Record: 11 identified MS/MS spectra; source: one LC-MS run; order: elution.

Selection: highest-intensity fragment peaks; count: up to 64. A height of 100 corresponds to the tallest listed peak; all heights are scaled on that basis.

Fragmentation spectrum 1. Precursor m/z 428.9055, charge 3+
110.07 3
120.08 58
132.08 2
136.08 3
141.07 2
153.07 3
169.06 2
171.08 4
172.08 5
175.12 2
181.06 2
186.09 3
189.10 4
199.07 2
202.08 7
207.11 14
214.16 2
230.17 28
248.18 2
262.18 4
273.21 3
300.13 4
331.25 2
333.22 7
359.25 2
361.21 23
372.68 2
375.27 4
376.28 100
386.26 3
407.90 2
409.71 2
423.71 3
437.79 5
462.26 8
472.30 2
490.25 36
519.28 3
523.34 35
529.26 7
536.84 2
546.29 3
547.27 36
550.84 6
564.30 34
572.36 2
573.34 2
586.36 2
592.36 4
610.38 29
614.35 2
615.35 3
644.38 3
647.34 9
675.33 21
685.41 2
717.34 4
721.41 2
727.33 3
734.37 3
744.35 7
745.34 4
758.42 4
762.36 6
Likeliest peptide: [TMT6plex]-MEGQSFK[TMT6plex] (confident)
Molecular formula: C51[13C]8H95N11[15N]2O16S | Calculated monoisotopic mass: 1283.6950 Da | Precursor error: -0.2 ppm
Peak annotations:
120.08	immonium F
186.09	GQ internal
230.17	cleaved tag
262.18	y2 2+
333.22	a1
359.25	y1-NH3
361.21	b1
376.28	y1
462.26	a2
490.25	b2
519.28	a3
523.34	y2
529.26	b3-H2O
547.27	b3
592.36	y3-H2O
610.38	y3
647.34	a4
675.33	b4
721.41	y4-NH3
734.37	a5
744.35	b5-H2O
745.34	b5-NH3
762.36	b5

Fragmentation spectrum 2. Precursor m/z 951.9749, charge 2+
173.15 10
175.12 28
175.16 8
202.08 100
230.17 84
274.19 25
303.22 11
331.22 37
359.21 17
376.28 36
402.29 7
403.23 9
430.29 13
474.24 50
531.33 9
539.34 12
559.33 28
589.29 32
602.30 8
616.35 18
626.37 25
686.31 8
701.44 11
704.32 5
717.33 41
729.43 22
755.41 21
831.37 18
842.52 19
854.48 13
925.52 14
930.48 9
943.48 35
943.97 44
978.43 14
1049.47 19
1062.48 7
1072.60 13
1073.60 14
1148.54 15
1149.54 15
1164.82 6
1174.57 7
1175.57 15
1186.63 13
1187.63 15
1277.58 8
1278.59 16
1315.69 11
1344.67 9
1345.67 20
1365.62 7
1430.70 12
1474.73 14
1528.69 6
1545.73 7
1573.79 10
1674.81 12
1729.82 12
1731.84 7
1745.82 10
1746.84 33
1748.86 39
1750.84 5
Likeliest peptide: [TMT6plex]-EDQDNFAVESYK[TMT6plex] (confident)
Molecular formula: C78[13C]8H129N17[15N]2O29 | Calculated monoisotopic mass: 1901.9413 Da | Precursor error: -3.2 ppm
Peak annotations:
230.17	cleaved tag
331.22	a1
359.21	b1
376.28	y1
474.24	b2
539.34	y2
602.30	b3
626.37	y3
717.33	b4
755.41	y4
831.37	b5
854.48	y5
925.52	y6
978.43	b6
1049.47	b7
1148.54	b8
1149.54	b8 13C
1186.63	y8
1187.63	y8 13C
1277.58	b9

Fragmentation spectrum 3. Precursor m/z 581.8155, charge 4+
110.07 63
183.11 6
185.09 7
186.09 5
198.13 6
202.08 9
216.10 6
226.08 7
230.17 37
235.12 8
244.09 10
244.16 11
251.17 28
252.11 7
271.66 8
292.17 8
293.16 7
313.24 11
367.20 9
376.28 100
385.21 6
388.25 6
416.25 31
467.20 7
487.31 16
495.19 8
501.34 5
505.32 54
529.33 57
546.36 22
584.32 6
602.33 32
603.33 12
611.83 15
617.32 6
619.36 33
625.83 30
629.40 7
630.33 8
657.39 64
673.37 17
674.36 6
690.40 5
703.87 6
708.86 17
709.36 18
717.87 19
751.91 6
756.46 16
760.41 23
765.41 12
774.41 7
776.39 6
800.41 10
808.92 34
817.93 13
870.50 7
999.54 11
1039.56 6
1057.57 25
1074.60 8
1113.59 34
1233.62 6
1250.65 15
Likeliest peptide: [TMT6plex]-WLQVNENHPSLSANEK[TMT6plex] (confident)
Molecular formula: C97[13C]8H164N26[15N]2O31 | Calculated monoisotopic mass: 2323.2326 Da | Precursor error: +0.1 ppm
Peak annotations:
110.07	immonium H
185.09	PS internal
186.09	AN internal
216.10	NE-CO internal
226.08	NE-H2O internal
230.17	cleaved tag
235.12	HP internal
244.09	NE internal
244.16	y2-H2O 2+
252.11	NH internal
376.28	y1
385.21	PSLS internal
388.25	a1
416.25	b1
487.31	y2-H2O
495.19	NENH internal
501.34	a2
505.32	y2
529.33	b2
602.33	y3-NH3
617.32	b8-NH3 2+
619.36	y3
625.83	b8 2+
629.40	a3
657.39	b3
673.37	y4-NH3
690.40	y4
708.86	b10-H2O 2+
709.36	b10-NH3 2+
717.87	b10 2+
756.46	b4
760.41	y5-NH3
765.41	b11-H2O 2+
774.41	b11 2+
776.39	y12-NH3 2+
808.92	b12-H2O 2+
817.93	b12 2+
870.50	b5
999.54	b6
1057.57	y8-NH3
1074.60	y8
1113.59	b7
1233.62	b8-NH3
1250.65	b8

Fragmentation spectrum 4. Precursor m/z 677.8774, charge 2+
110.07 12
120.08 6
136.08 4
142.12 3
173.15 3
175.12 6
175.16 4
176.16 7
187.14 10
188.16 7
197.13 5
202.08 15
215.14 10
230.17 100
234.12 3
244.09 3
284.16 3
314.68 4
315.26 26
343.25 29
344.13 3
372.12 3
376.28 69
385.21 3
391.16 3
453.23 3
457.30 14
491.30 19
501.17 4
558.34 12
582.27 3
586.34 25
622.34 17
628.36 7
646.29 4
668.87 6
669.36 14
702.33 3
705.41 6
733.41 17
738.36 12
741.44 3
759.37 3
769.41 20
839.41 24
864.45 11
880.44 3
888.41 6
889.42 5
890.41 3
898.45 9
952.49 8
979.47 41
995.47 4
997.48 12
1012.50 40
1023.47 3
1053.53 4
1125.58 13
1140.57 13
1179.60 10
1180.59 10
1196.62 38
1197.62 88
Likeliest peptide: [TMT6plex]-INEFMDK[TMT6plex] (confident)
Molecular formula: C55[13C]8H101N11[15N]2O17S | Calculated monoisotopic mass: 1353.7368 Da | Precursor error: +2.5 ppm
Peak annotations:
120.08	immonium F
230.17	cleaved tag
244.09	NE internal
315.26	a1
343.25	b1
376.28	y1
385.21	y4 2+
391.16	NEF internal
457.30	b2
491.30	y2
558.34	a3
586.34	b3
622.34	y3
668.87	parent-H2O 2+
669.36	parent-NH3 2+
705.41	a4
733.41	b4
769.41	y4
864.45	b5
880.44	y5-H2O
898.45	y5
979.47	b6
995.47	y6-NH3
1012.50	y6

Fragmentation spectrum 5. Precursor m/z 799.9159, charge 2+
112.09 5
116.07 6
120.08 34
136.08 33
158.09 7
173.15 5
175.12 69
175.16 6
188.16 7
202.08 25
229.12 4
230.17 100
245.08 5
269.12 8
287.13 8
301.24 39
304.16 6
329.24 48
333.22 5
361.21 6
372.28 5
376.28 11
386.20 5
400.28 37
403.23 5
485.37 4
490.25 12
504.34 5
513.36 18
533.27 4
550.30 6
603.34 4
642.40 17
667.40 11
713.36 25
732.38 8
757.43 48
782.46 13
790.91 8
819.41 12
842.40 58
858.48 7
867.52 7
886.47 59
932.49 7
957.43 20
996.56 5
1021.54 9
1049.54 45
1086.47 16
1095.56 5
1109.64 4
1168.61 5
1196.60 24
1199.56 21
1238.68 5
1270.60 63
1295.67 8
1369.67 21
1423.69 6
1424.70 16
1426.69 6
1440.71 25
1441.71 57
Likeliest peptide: [TMT6plex]-VALEDEYFVER (confident)
Molecular formula: C70[13C]4H112N15[15N]O23 | Calculated monoisotopic mass: 1597.8191 Da | Precursor error: -1.1 ppm
Peak annotations:
112.09	immonium R-NH3
120.08	immonium F
136.08	immonium Y
158.09	y1-NH3
175.12	y1
229.12	VE internal
230.17	cleaved tag
245.08	ED internal
287.13	y2-NH3
301.24	a1
304.16	y2
329.24	b1
372.28	a2
386.20	y3-NH3
400.28	b2
403.23	y3
485.37	a3
513.36	b3
533.27	y4-NH3
550.30	y4
642.40	b4
713.36	y5
757.43	b5
790.91	parent-H2O 2+
842.40	y6
858.48	a6
886.47	b6
957.43	y7
1021.54	a7
1049.54	b7
1086.47	y8
1168.61	a8
1196.60	b8
1199.56	y9
1270.60	y10
1295.67	b9
1424.70	b10

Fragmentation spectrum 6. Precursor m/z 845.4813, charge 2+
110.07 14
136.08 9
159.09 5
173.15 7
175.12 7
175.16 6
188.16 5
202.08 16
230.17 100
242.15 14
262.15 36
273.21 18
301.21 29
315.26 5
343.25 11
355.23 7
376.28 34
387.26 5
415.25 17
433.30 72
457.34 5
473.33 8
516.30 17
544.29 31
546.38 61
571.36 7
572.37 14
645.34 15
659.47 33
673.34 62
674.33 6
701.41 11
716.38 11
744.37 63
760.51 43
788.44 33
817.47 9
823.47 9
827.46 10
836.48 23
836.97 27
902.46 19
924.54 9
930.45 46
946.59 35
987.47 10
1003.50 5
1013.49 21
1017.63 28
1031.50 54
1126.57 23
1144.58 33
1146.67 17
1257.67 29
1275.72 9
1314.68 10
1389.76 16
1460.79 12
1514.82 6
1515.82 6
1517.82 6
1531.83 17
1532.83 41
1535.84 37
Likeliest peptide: [TMT6plex]-ANEEAWTILGK[TMT6plex] (confident)
Molecular formula: C71[13C]8H126N16[15N]2O22 | Calculated monoisotopic mass: 1688.9503 Da | Precursor error: -1.3 ppm
Peak annotations:
159.09	immonium W
230.17	cleaved tag
273.21	a1
301.21	b1
376.28	y1
387.26	a2
415.25	b2
433.30	y2
516.30	a3
544.29	b3
546.38	y3
645.34	a4
659.47	y4
673.34	b4
716.38	a5
744.37	b5
760.51	y5
836.48	parent-H2O 2+
836.97	parent-NH3 2+
902.46	a6
930.45	b6
946.59	y6
1003.50	a7
1013.49	b7-H2O
1017.63	y7
1031.50	b7
1126.57	b8-H2O
1144.58	b8
1146.67	y8
1257.67	b9
1275.72	y9
1314.68	b10
1389.76	y10

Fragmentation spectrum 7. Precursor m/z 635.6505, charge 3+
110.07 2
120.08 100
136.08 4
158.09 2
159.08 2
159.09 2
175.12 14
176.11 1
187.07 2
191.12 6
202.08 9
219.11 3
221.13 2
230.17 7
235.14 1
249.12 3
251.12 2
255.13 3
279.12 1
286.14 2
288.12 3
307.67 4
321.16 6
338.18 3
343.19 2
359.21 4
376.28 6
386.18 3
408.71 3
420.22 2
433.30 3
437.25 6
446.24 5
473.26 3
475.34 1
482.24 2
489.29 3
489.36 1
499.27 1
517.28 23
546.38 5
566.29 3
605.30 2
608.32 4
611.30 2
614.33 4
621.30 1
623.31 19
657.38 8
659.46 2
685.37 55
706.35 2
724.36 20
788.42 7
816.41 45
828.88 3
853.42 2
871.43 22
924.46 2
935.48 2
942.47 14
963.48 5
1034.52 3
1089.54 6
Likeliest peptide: [TMT6plex]-ESAPAMFAFTGEVYR (confident)
Molecular formula: C84[13C]4H130N19[15N]O25S | Calculated monoisotopic mass: 1903.9341 Da | Precursor error: -2.3 ppm
Peak annotations:
120.08	immonium F
136.08	immonium Y
158.09	y1-NH3
159.08	SA internal
175.12	y1
187.07	GE internal
191.12	FA-CO internal
219.11	FA internal
221.13	FT-CO internal
230.17	cleaved tag
249.12	FT internal
251.12	MF-CO internal
279.12	MF internal
286.14	GEV internal
288.12	TGE internal
321.16	y2-NH3
338.18	y2
359.21	b1
420.22	y3-NH3
437.25	y3
446.24	b2
489.29	a3
499.27	b3-H2O
517.28	b3
566.29	y4
605.30	y5-H2O
614.33	b4
623.31	y5
657.38	a5
685.37	b5
706.35	y6-H2O
724.36	y6
788.42	a6
816.41	b6
853.42	y7-H2O
871.43	y7
924.46	y8-H2O
935.48	a7
942.47	y8
963.48	b7
1034.52	b8
1089.54	y9

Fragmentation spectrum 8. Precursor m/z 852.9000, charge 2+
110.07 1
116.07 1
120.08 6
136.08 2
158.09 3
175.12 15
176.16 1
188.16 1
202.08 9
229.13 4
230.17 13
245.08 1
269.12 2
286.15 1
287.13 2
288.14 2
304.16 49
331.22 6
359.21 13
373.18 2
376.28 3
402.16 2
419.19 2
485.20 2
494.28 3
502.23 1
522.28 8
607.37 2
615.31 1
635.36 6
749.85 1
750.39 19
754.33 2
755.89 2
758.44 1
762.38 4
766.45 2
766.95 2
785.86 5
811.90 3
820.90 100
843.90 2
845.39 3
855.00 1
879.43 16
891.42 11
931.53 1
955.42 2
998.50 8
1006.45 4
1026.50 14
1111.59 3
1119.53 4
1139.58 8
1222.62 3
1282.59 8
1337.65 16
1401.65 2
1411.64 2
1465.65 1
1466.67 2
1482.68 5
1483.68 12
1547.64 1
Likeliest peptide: [TMT6plex]-EYLDEFLM[Oxidation]DER (confident)
Molecular formula: C72[13C]4H114N15[15N]O26S | Calculated monoisotopic mass: 1703.7915 Da | Precursor error: -3.6 ppm
Peak annotations:
120.08	immonium F
136.08	immonium Y
158.09	y1-NH3
175.12	y1
230.17	cleaved tag
245.08	DE internal
286.15	y2-H2O
287.13	y2-NH3
304.16	y2
331.22	a1
359.21	b1
402.16	y3-NH3
419.19	y3
494.28	a2
502.23	y4-CH4SO
522.28	b2
607.37	a3
615.31	y5-CH4SO
635.36	b3
750.39	b4
762.38	y6-CH4SO
820.90	parent-CH4SO 2+
843.90	parent-H2O 2+
879.43	b5
891.42	y7-CH4SO
955.42	y7
998.50	a6
1006.45	y8-CH4SO
1026.50	b6
1111.59	a7
1119.53	y9-CH4SO
1139.58	b7
1222.62	b8-CH4SO
1282.59	y10-CH4SO
1337.65	b9-CH4SO
1401.65	b9

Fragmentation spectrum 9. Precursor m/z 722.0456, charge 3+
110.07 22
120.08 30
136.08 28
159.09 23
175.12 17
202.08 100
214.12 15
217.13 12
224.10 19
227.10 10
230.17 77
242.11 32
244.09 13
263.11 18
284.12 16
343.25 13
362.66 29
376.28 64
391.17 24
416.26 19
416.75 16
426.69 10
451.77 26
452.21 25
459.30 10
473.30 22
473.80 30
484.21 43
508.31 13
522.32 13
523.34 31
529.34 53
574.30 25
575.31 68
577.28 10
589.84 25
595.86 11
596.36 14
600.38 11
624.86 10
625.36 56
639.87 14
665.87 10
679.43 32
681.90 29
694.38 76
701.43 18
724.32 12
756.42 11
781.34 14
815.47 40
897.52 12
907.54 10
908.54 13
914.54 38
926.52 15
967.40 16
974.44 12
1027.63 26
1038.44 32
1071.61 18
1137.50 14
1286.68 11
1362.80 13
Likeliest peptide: [TMT6plex]-AM[Oxidation]EM[Oxidation]GADAVLVNTAIAVAR (confident)
Molecular formula: C88[13C]4H159N24[15N]O30S2 | Calculated monoisotopic mass: 2163.1231 Da | Precursor error: -3.7 ppm
Peak annotations:
175.12	y1
230.17	cleaved tag
244.09	GAD internal
416.26	y4
577.28	b3
600.38	y6
701.43	y7
724.32	b4
781.34	b5
815.47	y8
897.52	y9-NH3
914.54	y9
967.40	b7
974.44	b8-CH4SO
1027.63	y10
1038.44	b8
1137.50	b9

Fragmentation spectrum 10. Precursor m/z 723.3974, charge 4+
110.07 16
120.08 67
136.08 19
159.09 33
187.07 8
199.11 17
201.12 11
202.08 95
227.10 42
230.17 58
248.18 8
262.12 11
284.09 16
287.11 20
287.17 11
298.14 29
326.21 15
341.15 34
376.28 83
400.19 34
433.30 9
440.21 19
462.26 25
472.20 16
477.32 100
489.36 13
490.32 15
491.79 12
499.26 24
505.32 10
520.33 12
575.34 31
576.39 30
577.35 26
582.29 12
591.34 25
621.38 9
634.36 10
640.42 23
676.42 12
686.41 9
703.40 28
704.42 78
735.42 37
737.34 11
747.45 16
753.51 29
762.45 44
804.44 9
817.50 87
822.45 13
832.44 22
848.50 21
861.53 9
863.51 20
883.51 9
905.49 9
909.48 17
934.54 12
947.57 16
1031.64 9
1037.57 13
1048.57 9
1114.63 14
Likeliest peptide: [TMT6plex]-M[Oxidation]ITIIPEAPENVAAFNATGEVTK[TMT6plex] (confident)
Molecular formula: C123[13C]8H214N28[15N]2O40S | Calculated monoisotopic mass: 2889.5563 Da | Precursor error: +1.4 ppm
Peak annotations:
120.08	immonium F
230.17	cleaved tag
298.14	PEA internal
341.15	PEN internal
376.28	y1
440.21	PENV internal
477.32	y2
576.39	y3
582.29	PENVAA internal
591.34	b3
640.42	b4-CH4SO
676.42	a4
686.41	b4-H2O
704.42	b4
753.51	b5-CH4SO
762.45	y5
817.50	b5
863.51	y6
934.54	y7
1048.57	y8
1114.63	b8

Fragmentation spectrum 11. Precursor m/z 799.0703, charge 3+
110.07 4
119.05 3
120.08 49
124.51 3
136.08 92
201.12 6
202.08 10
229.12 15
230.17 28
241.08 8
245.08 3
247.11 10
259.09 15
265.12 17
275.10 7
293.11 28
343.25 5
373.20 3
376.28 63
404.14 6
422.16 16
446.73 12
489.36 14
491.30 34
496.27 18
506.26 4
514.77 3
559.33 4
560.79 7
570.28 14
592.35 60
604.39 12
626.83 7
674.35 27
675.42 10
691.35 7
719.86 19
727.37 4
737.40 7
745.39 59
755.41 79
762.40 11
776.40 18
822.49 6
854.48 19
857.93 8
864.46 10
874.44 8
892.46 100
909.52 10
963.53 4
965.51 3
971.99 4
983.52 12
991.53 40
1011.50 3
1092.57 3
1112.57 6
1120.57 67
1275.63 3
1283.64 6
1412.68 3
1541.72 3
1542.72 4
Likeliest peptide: [TMT6plex]-ISEDAFVEYEEVYTDK[TMT6plex] (confident)
Molecular formula: C103[13C]8H165N19[15N]2O37 | Calculated monoisotopic mass: 2394.1884 Da | Precursor error: +0.3 ppm
Peak annotations:
120.08	immonium F
136.08	immonium Y
201.12	VE-CO internal
229.12	VE internal
230.17	cleaved tag
241.08	EE-H2O internal
245.08	ED internal
247.11	YT-H2O internal
259.09	EE internal
265.12	YT internal
275.10	EY-H2O internal
293.11	EY internal
343.25	b1
376.28	y1
404.14	EYE-H2O internal
422.16	EYE internal
491.30	y2
559.33	b3
592.35	y3
674.35	b4
727.37	b5-H2O
737.40	y4-H2O
745.39	b5
755.41	y4
854.48	y5
864.46	a6
874.44	b6-H2O
892.46	b6
963.53	a7
965.51	y6-H2O
983.52	y6
991.53	b7
1092.57	a8
1112.57	y7
1120.57	b8
1275.63	y8
1283.64	b9
1412.68	b10
1541.72	b11
1542.72	b11 13C

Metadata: Sample from Chryseobacterium sp. P567. Sample conditions: strain: WX1; material: cells; time: 24 h; medium: doxycycline degradation medium. Cleaved with trypsin. MS/MS on Orbitrap Exploris 480, fragmentation by HCD.